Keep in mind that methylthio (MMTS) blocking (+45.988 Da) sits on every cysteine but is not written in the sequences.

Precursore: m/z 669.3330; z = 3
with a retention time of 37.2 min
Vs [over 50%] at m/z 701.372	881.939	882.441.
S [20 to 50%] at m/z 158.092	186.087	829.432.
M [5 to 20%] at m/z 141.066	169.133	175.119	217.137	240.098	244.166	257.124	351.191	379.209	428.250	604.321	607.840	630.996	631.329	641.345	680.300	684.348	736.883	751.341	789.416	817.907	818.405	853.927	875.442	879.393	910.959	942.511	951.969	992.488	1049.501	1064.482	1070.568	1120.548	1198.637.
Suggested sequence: NAAGDLEHQQIQPPQGFR
P(correct): 99%
Chemical formula: C86H132N28O28; Mass error: +0.3 ppm; Share of listed intensity explained: 55%; Bond coverage: 11 of 17; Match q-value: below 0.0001; Protein's organism: Diaphorina citri; Precursor neutral mass: 2004.977 Da; Stretches of unproven order: N1-A2, G4-D5, L6-H8, P14-Q15, G16-F17
Peak assignments:
y6 701.37
a2 158.09
b2 186.09
y7 829.43
y16++ 910.96
y5 604.32
b3 257.12
y6++ 351.19
y10 1198.64
y1 175.12
y15++ 875.44
y9 1070.57
b3-NH3 240.10
y8 942.51
y6-NH3 684.35
y3 379.21
y13++ 789.42
b10 1064.48

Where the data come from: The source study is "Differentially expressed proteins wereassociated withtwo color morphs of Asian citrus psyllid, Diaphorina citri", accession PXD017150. Sample origin: Diaphorina citri. Enzyme: trypsin. Note that the instrument was Q Exactive.